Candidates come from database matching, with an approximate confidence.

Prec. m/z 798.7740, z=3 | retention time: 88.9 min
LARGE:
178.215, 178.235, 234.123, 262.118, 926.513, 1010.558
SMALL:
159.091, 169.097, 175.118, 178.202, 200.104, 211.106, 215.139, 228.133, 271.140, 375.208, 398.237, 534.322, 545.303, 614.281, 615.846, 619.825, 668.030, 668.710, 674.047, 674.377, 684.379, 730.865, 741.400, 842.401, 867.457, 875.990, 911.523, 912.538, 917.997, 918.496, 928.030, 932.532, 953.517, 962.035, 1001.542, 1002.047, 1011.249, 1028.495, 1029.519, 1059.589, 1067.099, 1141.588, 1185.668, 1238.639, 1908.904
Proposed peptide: [Carbamidomethyl]-GFLPATGVLNHYRPVAVSPSVR
Certainty: 60%
Measured neutral mass: 2393.300 Da
Identified fragments:
internal PA	169.097
y1	175.118
internal LN	228.133
a2	234.123
b2	262.118
b3	375.208
y10++	534.322
y5	545.303
y11++	615.846
y12++	684.379
y13++	741.400
b16-NH3++	867.457
y9	911.523
y17-NH3++	917.997
y17-NH3++ 13C	918.496
y17++	926.513
y18-NH3++	953.517
y18++	962.035
y19-H2O++	1001.542
y19-NH3++	1002.047
y19++	1010.558
y20++	1067.099

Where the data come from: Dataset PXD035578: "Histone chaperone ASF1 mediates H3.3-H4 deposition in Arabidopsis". Sample species: Arabidopsis thaliana. Co-immunoprecipitation of epitope-tagged ASF1 from young inflorescences; urea digestion with Lys-C and trypsin; C18 desalting; 140 min nano-LC gradient on an in-house ReproSil C18 column; Orbitrap Fusion/Lumos MS/MS. Sample details: strain: Col-0; method: IP-MS, 140 min gradient, Orbitrap. Proteolytic enzyme: trypsin. Precursors were fragmented using HCD.